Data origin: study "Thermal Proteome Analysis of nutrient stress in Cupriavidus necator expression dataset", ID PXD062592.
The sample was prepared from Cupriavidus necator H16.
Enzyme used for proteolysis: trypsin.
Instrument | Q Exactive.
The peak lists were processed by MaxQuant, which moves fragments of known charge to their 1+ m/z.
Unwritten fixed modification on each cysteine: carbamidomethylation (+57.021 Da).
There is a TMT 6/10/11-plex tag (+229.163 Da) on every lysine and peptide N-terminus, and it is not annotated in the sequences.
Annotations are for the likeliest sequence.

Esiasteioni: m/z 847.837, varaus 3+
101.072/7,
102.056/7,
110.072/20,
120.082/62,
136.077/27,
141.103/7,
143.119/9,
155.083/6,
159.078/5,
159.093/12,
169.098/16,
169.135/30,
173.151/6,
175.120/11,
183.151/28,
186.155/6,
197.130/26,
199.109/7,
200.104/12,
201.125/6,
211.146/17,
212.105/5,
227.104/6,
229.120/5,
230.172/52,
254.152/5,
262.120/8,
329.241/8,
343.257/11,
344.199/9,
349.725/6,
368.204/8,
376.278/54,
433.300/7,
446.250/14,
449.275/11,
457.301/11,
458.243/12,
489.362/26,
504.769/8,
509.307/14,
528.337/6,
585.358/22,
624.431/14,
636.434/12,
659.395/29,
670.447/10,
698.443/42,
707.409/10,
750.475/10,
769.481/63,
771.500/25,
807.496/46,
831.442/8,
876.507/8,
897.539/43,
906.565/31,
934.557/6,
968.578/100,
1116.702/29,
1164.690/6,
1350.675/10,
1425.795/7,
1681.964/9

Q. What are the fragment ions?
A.
* 376.278 = y1 +K
* 489.362 = y2 +L
* 636.434 = y3 +F
* 750.475 = y4 +N
* 807.496 = y5 +G
* 906.565 = y6 +V
* 1116.702 = y8 +PI
* 329.241 = b1 +V
* 457.301 = b2 +Q
* 528.337 = b3 +A
* 585.358 = b4 +G
* 698.443 = b5 +L
* 769.481 = b6 +A
* 897.539 = b7 +Q
* 968.578 = b8 +A
* 1164.690 = b10 +PV
* 670.447 = a5
* 141.103 = int AP-CO
* 169.098 = int AP
* 169.135 = int PV-CO
* 183.151 = int PI-CO
* 197.130 = int PV
* 200.104 = int QA
* 211.146 = int PI
* 212.105 = int NP
* 262.120 = int FN
* 344.199 = int PVF
* 458.243 = int PVFN
* 101.072 = immonium Q
* 120.082 = immonium F
* 230.172 = intact tag

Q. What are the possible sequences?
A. VQAGLAQAPVFNPIVGNFLK
Chance of being right: 99%
Not ruled out: nothing close

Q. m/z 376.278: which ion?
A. m/z 376.278 is identified as y1, representing the last residue (K), charge 1+.

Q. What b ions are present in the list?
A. b1, b2, b3, b4, b5, b6, b7, b8 and b10.

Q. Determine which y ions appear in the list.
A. y1, y2, y3, y4, y5, y6 and y8.